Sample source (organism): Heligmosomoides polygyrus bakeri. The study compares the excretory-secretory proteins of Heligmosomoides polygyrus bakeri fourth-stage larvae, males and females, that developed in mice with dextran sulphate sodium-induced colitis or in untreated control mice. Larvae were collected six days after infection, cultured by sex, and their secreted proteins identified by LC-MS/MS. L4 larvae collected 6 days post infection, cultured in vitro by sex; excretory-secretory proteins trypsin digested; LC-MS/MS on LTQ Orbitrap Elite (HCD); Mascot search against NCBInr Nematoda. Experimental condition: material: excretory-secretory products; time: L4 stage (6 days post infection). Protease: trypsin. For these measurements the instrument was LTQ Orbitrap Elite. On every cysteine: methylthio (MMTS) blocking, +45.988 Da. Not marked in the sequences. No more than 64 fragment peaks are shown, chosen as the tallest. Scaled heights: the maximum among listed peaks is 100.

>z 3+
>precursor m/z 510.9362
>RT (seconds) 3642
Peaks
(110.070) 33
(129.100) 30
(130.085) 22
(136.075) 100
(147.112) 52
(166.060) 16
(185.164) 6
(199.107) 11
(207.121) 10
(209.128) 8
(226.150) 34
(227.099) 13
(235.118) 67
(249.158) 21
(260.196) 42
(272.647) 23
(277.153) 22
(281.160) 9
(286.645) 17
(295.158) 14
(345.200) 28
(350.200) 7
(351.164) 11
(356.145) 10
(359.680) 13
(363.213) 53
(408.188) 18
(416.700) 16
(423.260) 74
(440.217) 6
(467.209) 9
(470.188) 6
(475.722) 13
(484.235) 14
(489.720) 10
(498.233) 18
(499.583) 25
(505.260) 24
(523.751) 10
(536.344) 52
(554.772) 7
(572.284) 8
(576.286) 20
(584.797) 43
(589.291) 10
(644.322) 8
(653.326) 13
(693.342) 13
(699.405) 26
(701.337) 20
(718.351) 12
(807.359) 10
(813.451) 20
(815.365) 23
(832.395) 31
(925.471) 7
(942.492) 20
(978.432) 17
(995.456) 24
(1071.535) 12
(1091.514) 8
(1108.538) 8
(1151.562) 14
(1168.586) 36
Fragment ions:
mz,ion
147.112,y1
260.196,y2
423.260,y3
536.344,y4
699.405,y5
813.451,y6
942.492,y7
1071.535,y8
1168.586,y9
584.797,y9^2+
653.326,y10^2+
363.213,b3
295.158,b5^2+
718.351,b6
359.680,b6^2+
832.395,b7
416.700,b7^2+
995.456,b8
498.233,b8^2+
1108.538,b9
554.772,b9^2+
130.085,y1-NH3
925.471,y7-NH3
1151.562,y9-NH3
576.286,y9-NH3^2+
644.322,y10-H2O^2+
693.342,y11-NH3^2+
209.128,b2-NH3
345.200,b3-H2O
572.284,b5-NH3
286.645,b5-NH3^2+
351.164,b6-NH3^2+
815.365,b7-NH3
408.188,b7-NH3^2+
978.432,b8-NH3
489.720,b8-NH3^2+
1091.514,b9-NH3
505.260,parent-NH3^3+
235.118,int. PH
249.158,int. YI-CO
277.153,int. YI
356.145,int. PEE
440.217,int. YIY
470.188,int. PEEN
110.070,imm(H)
136.075,imm(Y)
Candidate: KPHPEENYIYLK
Confidence: high, 99%
Mods: none
Chemical formula: C72H107N17O20
Precursor error: -0.7 ppm
Share of listed intensity explained: 80%
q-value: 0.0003
Organism: Heligmosomoides polygyrus
Neutral mass: 1529.787 Da